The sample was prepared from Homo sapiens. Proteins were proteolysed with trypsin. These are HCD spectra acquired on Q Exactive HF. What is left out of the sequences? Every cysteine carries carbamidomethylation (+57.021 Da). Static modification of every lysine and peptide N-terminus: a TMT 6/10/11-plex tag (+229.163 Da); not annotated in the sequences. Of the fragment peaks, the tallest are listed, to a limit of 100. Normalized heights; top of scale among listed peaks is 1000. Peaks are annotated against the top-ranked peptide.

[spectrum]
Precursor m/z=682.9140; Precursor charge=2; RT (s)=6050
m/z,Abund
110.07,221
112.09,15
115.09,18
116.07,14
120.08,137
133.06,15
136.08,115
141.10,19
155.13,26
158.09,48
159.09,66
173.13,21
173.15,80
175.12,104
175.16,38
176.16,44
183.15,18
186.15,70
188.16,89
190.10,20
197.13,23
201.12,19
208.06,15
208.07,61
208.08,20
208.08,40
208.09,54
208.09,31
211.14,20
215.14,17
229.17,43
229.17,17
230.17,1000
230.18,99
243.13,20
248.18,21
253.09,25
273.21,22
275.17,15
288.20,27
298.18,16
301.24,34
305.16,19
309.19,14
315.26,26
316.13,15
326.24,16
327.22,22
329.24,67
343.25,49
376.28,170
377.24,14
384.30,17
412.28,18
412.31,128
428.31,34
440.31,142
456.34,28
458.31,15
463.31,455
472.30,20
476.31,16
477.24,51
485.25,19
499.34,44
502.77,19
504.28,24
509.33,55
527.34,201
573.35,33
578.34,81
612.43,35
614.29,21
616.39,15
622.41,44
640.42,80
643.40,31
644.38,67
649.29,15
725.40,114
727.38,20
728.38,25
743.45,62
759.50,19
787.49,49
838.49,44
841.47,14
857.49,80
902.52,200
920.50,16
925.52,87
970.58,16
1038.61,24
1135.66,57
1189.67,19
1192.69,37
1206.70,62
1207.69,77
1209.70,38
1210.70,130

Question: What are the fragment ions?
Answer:
230.17	intact tag
463.31	y2
527.34	b3
902.52	b6
376.28	y1
440.31	b2
120.08	immonium F
412.31	a2
725.40	y4
925.52	y6
578.34	y3
640.42	b4
509.33	b3-H2O
787.49	b5
838.49	y5
499.34	a3
622.41	b4-H2O
612.43	a4
1038.61	y7
327.22	b1
759.50	a5

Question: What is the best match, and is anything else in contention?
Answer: PLSLFDSK
Match confidence: confident, 99%

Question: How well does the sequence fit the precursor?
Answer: The calculated m/z is 682.9131, so the error is +1.3 ppm.

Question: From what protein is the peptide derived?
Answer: Rab3 GTPase-activating protein non-catalytic subunit (RAB3GAP2, Q9H2M9), residues 1178 to 1185.

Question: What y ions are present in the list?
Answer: y1, y2, y3, y4, y5, y6 and y7.